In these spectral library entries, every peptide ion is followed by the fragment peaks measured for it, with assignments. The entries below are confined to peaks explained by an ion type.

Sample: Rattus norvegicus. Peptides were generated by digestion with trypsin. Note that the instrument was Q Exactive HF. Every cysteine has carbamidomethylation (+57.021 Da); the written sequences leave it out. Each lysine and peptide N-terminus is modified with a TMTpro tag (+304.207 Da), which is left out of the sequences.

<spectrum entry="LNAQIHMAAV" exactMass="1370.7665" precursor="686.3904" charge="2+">
<mass>110.071 251.150 305.215 314.146 390.304 418.299 532.342 603.379 703.443 731.438 816.526 844.521</mass>
<intensity>45 5 10 5 7 21 22 32 9 100 6 41</intensity>
<ann>"Imm-H" "internal IH" "whole tag" "internal NAQ" "a1" "b1" "b2" "b3" "a4" "b4" "a5" "b5"</ann>
</spectrum>
Confidence in the match: 0.85
Not ruled out: LNAQIMHAAV (prob. 0.10)